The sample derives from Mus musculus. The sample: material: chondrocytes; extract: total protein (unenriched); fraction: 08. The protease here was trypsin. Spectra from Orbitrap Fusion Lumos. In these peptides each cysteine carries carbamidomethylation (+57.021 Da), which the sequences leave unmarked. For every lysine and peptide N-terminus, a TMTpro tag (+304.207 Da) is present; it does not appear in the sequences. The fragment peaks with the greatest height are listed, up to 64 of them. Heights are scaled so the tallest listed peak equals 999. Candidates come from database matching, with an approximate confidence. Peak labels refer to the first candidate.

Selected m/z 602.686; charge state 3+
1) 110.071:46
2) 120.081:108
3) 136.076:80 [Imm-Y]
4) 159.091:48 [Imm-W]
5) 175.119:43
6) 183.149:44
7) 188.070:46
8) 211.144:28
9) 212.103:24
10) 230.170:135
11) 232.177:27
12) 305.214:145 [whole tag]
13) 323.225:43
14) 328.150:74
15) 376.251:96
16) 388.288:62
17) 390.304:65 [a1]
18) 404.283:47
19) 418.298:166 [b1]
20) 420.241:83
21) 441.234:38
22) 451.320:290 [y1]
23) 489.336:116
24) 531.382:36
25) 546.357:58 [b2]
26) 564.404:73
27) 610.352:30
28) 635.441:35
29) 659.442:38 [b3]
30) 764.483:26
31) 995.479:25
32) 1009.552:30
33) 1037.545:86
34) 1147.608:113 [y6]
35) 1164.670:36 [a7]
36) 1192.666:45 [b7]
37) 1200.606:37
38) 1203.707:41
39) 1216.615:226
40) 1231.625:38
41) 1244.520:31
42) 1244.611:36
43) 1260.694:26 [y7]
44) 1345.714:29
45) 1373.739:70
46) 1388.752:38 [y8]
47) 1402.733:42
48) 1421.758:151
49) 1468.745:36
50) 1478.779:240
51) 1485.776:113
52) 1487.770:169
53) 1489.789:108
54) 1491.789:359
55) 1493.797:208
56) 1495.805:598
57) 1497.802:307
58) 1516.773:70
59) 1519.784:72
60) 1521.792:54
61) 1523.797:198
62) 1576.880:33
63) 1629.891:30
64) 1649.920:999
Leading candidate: LQLPVWEYK and a sodium ion in place of a proton (+21.982 Da), position not fixed by the fragments, probability 40%; something unlisted, probability 60%